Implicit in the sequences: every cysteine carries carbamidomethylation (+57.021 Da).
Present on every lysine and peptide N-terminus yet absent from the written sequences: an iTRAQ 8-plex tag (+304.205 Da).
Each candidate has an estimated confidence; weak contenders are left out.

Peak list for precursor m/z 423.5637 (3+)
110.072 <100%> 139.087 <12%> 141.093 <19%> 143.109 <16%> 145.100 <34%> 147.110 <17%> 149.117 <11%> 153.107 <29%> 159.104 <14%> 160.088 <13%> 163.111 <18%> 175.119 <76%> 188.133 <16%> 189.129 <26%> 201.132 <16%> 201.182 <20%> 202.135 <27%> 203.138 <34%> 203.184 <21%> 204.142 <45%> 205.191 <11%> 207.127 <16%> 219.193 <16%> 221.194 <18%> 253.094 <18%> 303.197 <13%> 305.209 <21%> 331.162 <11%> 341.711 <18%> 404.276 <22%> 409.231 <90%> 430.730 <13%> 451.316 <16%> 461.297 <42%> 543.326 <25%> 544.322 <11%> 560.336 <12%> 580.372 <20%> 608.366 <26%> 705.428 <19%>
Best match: VGFHDPHR
Posterior probability: 90%
Mods: only the fixed ones; Elemental formula: C50[13C]7H85N18[15N]O14; Mass error: -2.8 ppm; Share of listed intensity explained: 44%; Protein: Sulfatase N-terminal domain-containing protein (C7M84_000179, A0A423TX87); Observed mass: 1267.669 Da; Termini: one end was not made by the enzyme; Order not fixed by the main ion series: H4-D5, P6-H7
Peaks accounted for: 110.07 [immonium H], 175.12 [y1], 253.09 [internal HD], 305.21 [tag ion], 331.16 [y5++], 404.28 [b1], 409.23 [y3], 430.73 [b5++], 461.30 [b2], 580.37 [a3], 608.37 [b3]

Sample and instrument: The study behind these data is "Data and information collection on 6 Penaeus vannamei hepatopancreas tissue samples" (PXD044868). This sample is of Penaeus vannamei origin. Shrimp (Penaeus vannamei) were injected with dsRNA against interferon regulatory factor (PvIRF) or control EGFP dsRNA, then infected with white spot syndrome virus 12 h later. Hepatopancreas was collected 12 h after infection, pooled into three subgroups per group, and profiled by iTRAQ quantitative proteomics. Sample conditions: material: hepatopancreas; treatment: white spot syndrome virus infection; time: 12 h post infection. The peptides come from proteins digested with trypsin. Acquired on Q Exactive HF.